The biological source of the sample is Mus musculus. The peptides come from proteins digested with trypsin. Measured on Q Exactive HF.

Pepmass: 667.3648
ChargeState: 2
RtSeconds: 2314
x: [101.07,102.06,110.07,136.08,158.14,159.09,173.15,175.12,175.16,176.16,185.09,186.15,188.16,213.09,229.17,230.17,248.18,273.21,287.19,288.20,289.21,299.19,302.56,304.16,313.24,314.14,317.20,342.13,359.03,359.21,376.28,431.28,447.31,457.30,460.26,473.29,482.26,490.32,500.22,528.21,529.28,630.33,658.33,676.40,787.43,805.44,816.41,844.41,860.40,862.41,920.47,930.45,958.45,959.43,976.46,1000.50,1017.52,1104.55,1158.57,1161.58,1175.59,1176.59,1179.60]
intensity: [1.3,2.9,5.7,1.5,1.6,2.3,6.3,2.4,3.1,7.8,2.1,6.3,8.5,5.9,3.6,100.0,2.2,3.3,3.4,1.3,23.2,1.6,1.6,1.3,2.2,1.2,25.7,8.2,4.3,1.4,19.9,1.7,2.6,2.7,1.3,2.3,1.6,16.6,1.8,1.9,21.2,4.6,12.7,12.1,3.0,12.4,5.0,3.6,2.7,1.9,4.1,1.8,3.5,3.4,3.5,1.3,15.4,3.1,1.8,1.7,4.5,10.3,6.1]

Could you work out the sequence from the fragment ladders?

Precursor: m/z 667.3648; charge: 2+; neutral mass: 1332.715 Da.

Reading the y ions from the C-terminus, with water plus a proton (19.018) as the start:
y1 376.28: +357.26 = K(+229.16)
y2 490.32: +114.04 = N
y3 676.40: +186.08 = W
y4 805.44: +129.04 = E
y5 920.47: +115.03 = D
y6 1017.52: +97.05 = P
Remaining mass between the last y ion and MH+: 316.20 = S with the terminal +229.16

b series (read from the N-terminus; start 1.007, a proton):
b1 317.20: +316.19 = S with the terminal +229.16
b3 529.28: +212.08 = perhaps D + P (order unknown)
b4 658.33: +129.05 = E
b5 844.41: +186.08 = W
b6 958.45: +114.04 = N
Remainder from the last b ion to MH+ minus water: 357.26 = K(+229.16)

The sequence assigned to this spectrum is [TMT6plex]-SPDEWNK[TMT6plex], and its computed mass is 1332.708 Da.

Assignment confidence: 99%
Peak identities: y1 (376.28), y2 (490.32), y3 (676.40), y4 (805.44), y5 (920.47), y6 (1017.52), b1 (317.20), b3 (529.28), b4 (658.33), b5 (844.41), b6 (958.45), y2-NH3 (473.29), y4-H2O (787.43), y6-NH3 (1000.50), a1 (289.21), a4 (630.33), a5 (816.41), a6 (930.45), int(PD-CO) (185.09), int(PD) (213.09), int(PDE) (342.13), int(PDEW) (528.21), Imm-E (102.06), Imm-W (159.09), whole tag (230.17)